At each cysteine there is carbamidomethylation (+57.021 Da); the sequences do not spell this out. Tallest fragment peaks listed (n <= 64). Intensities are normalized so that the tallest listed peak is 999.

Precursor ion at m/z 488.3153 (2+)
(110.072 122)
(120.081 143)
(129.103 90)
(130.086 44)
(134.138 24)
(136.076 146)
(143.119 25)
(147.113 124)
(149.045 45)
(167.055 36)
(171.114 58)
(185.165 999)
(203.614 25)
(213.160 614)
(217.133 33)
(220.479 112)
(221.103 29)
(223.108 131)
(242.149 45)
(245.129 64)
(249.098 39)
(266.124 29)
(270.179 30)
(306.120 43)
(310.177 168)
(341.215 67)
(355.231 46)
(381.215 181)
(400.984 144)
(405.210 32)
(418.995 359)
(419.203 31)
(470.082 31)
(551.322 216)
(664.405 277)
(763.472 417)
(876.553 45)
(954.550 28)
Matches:
#1 VLVLGIAYK (confidence 99%)
Modifications: none; Molecular formula: C48H82N10O11; Theoretical neutral mass: 974.6165 Da; Mass error: -0.4 ppm; Explained intensity: 68%; Bond coverage: 7 of 8
Explained peaks:
185.165,a2
213.160,b2
763.472,y7
664.405,y6
551.322,y5
381.215,y3
310.177,y2
136.076,imm Y
147.113,y1
129.103,y1-H2O
171.114,int. LG
242.149,int. GIA
876.553,y8
130.086,y1-NH3
143.119,int. LG-CO

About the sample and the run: The digestion used trypsin. Run on Orbitrap Fusion. Processing: isotope clusters collapsed and converted to charge 1; other peaks left as measured.